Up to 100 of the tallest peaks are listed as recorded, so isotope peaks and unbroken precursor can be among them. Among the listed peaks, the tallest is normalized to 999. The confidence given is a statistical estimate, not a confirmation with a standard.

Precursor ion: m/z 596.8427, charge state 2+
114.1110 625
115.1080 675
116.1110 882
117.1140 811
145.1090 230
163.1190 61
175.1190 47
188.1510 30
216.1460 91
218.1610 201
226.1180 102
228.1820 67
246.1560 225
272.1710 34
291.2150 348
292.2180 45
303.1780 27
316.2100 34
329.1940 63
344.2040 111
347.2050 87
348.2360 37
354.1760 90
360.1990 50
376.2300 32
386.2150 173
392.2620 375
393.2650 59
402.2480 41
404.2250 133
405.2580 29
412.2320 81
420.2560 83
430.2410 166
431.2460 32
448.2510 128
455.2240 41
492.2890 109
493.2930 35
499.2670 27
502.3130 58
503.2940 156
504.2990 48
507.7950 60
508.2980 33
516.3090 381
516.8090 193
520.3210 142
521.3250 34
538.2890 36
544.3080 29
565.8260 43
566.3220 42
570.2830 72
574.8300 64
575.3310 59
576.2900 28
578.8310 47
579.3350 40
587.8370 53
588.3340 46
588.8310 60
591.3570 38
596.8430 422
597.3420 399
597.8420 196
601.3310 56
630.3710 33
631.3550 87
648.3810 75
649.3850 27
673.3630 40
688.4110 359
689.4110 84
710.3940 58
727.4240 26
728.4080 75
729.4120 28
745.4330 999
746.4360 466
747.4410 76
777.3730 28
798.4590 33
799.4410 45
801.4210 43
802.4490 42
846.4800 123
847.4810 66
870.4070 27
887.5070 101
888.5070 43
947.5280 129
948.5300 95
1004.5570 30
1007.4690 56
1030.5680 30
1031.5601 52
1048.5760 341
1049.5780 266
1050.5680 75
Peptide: [iTRAQ4plex]-TTTPQQTK[iTRAQ4plex] - almost certain, 99%
Mods: an iTRAQ 4-plex tag on the N-terminus and an iTRAQ 4-plex tag on K8 | Formula: C45[13C]6H89N13[15N]2O17 | Monoisotopic mass: 1191.6703 Da | Backbone bonds with an ion: 7 of 7 | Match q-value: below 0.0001 | Species: Mus musculus | Order not shown by the fragments: none
Peak labels: 114.11 reporter ion, 115.11 reporter ion, 116.11 reporter ion, 117.11 reporter ion, 145.11 tag ion, 218.16 a1, 226.12 internal PQ, 246.16 b1, 291.22 y1, 292.22 y1 isotope, 329.19 b2-H2O, 347.21 b2, 354.18 internal PQQ, 392.26 y2, 393.27 y2 isotope, 420.26 a3, 430.24 b3-H2O, 431.25 b3-H2O isotope, 448.25 b3, 455.22 internal TPQQ, 502.31 y3-H2O, 503.29 y3-NH3, 504.30 y3-NH3 isotope, 520.32 y3, 521.33 y3 isotope, 587.84 prec-H2O++, 588.33 prec-H2O++ isotope, 588.83 prec-H2O++ 2nd isotope, 596.84 prec++, 597.34 prec++ isotope, 597.84 prec++ 2nd isotope, 630.37 y4-H2O, 631.36 y4-NH3, 648.38 y4, 649.39 y4 isotope, 673.36 b5, 727.42 y5-H2O, 728.41 y5-NH3, 729.41 y5-NH3 isotope, 745.43 y5, 746.44 y5 isotope, 747.44 y5 2nd isotope, 801.42 b6, 846.48 y6, 847.48 y6 isotope, 947.53 y7, 948.53 y7 isotope

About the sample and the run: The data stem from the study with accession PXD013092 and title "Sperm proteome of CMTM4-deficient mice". Organism: Mus musculus. Conditions of this sample: material: sperm; itraq mix: Cmtm4 knockout and wild type. Digestion was done with trypsin. Data were collected on Q Exactive.